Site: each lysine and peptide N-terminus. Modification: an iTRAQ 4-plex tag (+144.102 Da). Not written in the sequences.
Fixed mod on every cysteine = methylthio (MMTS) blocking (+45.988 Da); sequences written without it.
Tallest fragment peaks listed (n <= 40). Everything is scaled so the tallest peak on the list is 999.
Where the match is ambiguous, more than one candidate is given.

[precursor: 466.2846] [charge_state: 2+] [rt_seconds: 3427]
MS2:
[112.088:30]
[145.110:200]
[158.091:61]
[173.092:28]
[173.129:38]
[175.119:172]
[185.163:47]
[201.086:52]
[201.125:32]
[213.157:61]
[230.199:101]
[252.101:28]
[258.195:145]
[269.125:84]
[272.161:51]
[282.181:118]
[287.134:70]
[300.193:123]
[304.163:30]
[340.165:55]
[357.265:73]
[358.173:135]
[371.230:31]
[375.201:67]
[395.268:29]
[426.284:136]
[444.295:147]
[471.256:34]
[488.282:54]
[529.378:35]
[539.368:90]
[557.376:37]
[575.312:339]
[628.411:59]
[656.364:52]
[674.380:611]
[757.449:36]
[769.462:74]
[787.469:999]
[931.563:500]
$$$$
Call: LVSIAER (confidence 99%)
Mods: only the fixed ones | Formula: C38[13C]3H74N11[15N]O12 | Error: -7.9 ppm | Intensity explained: 72% | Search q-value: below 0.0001 | Measured neutral mass: 930.555 Da | Stretches of unproven order: none
Peak annotations: 674.380 = y6+, 931.563 = parent+, 575.312 = y5+, 145.110 = tag ion, 175.119 = y1+, 444.295 = b3+, 258.195 = b1+, 426.284 = b3-H2O+, 358.173 = y3-NH3+, 300.193 = int(VSI), 282.181 = int(VSI-H2O), 230.199 = a1+, 539.368 = b4-H2O+, 357.265 = b2+, 287.134 = y2-NH3+, 375.201 = y3+, 158.091 = y1-NH3+, 628.411 = b5+, 488.282 = y4+, 201.086 = int(AE), 656.364 = y6-H2O+, 272.161 = int(SIA), 173.129 = int(SI-CO), 557.376 = b4+, 757.449 = b6+, 471.256 = y4-NH3+, 201.125 = int(SI), 371.230 = int(VSIA), 112.088 = R-NH3 immonium, 304.163 = y2+, 173.092 = int(AE-CO)

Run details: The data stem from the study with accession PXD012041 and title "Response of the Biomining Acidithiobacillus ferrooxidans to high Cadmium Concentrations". The sample comes from Acidithiobacillus ferrooxidans ATCC 53993. Sample details: strain: ATCC 53993; material: cells; itraq mix: control (114), adapted to 100 mM CdSO4 (115), 60 min shock in 75 mM CdSO4 (116). Proteins were cut into peptides with trypsin. The mass spectrometer was TripleTOF 5600.